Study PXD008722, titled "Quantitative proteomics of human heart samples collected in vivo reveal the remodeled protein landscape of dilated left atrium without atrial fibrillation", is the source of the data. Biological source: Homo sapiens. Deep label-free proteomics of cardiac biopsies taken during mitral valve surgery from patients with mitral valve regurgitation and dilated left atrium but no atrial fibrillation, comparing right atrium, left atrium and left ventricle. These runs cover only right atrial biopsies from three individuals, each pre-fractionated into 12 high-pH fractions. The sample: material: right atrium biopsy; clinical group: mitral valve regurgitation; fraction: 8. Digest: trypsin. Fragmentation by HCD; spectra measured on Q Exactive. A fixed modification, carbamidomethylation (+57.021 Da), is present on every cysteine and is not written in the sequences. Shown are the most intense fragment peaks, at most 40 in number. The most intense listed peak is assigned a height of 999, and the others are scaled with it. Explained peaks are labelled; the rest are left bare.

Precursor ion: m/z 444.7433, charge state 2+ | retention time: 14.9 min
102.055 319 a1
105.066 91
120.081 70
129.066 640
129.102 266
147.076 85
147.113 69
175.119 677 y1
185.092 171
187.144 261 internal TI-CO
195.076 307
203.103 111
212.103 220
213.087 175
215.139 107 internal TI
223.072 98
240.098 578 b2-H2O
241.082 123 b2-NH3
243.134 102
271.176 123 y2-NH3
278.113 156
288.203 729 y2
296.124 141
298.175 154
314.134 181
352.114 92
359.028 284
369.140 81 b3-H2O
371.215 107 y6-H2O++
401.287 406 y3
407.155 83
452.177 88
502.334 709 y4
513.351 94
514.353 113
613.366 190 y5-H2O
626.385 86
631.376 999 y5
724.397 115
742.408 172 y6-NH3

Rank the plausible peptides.
EQETILR
Confidence: firm, 99%

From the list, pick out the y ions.
y1, y2, y3, y4 and y5.

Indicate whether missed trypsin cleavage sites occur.
Missed cleavages: none.

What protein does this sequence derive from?
Titin (TTN, Q8WZ42), residues 668 to 674.

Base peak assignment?
m/z 631.376 represents y5, namely the last 5 residues (ETILR), charge 1+.